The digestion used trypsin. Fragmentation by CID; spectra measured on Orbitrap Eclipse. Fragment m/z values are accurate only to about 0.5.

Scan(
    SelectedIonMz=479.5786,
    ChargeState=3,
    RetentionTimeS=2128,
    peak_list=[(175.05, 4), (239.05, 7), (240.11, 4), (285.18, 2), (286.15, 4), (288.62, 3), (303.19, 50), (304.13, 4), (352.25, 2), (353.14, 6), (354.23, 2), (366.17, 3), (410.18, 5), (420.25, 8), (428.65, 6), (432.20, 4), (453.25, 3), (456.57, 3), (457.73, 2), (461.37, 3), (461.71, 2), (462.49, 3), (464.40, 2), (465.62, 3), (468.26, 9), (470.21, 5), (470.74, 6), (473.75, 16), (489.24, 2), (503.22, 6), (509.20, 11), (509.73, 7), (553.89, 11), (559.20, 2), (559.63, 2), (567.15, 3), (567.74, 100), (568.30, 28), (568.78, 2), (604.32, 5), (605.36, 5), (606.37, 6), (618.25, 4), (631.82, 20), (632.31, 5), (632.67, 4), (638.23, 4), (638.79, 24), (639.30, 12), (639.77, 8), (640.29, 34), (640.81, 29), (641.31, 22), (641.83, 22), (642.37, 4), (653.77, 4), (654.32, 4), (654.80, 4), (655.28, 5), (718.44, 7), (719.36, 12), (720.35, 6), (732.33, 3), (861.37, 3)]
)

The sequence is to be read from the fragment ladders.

With a charge of 3+, the precursor at m/z 479.5786 amounts to 1435.714 Da as a neutral molecule.

The y ions, taken from the C-terminus, build up from water plus a proton (19.018):
y1 175.05: +156.03 = R
y2 303.19: +128.14 = Q
y3 432.20: +129.01 = E
y4 618.25: +186.05 = W
y5 732.33: +114.08 = N
y6 861.37: +129.04 = E
Delta mass, final y ion to intact peptide (MH+): 575.35 = a mass that would fit D + R, after taking off the terminal +304.21

Together the steps give (575.35 Da)ENWEQR, with each open stretch written as its mass.

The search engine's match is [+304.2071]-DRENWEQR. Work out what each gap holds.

[+304.2071]-DR accounts for the 575.35 gap (calc. 575.335).
The peptide's calculated mass is 1435.713 Da.

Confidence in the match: confident
Ions assigned:
m/z 175.05: y1
m/z 303.19: y2
m/z 420.25: b1
m/z 432.20: y3
m/z 473.75: precursor-H2O³⁺
m/z 509.20: y7²⁺
m/z 567.74: b6²⁺
m/z 618.25: y4
m/z 631.82: b7²⁺
m/z 732.33: y5
m/z 861.37: y6